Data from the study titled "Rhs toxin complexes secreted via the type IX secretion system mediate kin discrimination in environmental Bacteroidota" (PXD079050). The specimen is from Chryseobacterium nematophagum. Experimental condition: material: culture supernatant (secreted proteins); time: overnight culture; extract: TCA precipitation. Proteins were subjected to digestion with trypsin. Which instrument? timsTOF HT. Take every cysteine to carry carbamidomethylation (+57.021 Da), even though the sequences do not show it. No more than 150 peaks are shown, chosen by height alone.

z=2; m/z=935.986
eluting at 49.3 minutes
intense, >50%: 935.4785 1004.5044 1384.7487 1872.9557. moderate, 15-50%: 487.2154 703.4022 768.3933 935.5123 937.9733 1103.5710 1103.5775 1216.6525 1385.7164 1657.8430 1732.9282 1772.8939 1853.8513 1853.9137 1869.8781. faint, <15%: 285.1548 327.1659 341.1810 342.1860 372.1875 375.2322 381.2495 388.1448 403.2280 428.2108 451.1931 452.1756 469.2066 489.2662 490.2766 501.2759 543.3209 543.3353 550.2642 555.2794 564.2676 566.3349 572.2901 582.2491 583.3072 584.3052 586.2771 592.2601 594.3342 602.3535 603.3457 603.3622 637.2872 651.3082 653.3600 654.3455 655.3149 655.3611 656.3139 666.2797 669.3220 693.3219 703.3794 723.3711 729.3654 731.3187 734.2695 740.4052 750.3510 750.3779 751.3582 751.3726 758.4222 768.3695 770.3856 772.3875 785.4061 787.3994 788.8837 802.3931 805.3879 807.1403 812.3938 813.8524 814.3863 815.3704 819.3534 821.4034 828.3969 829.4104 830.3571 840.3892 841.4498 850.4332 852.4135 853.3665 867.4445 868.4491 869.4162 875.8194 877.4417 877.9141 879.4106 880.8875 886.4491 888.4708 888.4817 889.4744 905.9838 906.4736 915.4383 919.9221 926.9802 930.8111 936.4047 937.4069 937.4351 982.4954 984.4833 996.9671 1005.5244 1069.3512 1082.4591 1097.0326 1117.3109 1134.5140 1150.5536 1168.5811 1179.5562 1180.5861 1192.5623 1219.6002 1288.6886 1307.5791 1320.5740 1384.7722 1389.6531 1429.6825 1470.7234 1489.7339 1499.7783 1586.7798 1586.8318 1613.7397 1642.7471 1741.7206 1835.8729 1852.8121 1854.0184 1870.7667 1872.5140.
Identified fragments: [(285.1548, "b3"), (372.1875, "b4"), (381.2495, "int. PALV"), (388.1448, "int. NASD"), (469.2066, "b5-H2O"), (487.2154, "b5"), (489.2662, "y4"), (602.3535, "y5"), (603.3622, "y5 isotope"), (637.2872, "b7-H2O"), (655.3149, "b7"), (703.4022, "y6"), (750.3779, "y13++"), (751.3582, "b8-NH3"), (768.3933, "b8"), (785.4061, "y14-NH3++"), (829.4104, "y15++"), (850.4332, "b9-NH3"), (867.4445, "b9"), (868.4491, "b9 isotope"), (877.4417, "y16-H2O++"), (886.4491, "y16++"), (926.9802, "p-H2O++"), (982.4954, "b10"), (1004.5044, "y8"), (1103.5710, "y9"), (1150.5536, "b11-H2O"), (1168.5811, "b11"), (1216.6525, "y10"), (1384.7487, "y12"), (1499.7783, "y13"), (1586.8318, "y14"), (1657.8430, "y15")]
Top hit: VNASDPALVDWTINVEK (prob. 99%)
Modified residues: none
Elemental formula: C83H131N21O28
Monoisotopic mass: 1869.9472 Da
Intensity explained: 34%
Backbone bonds with an ion: 12 of 16
Organism: Chryseobacterium nematophagum
Neutral mass: 1869.957 Da
Order taken from the database: P6-A7, N14-K17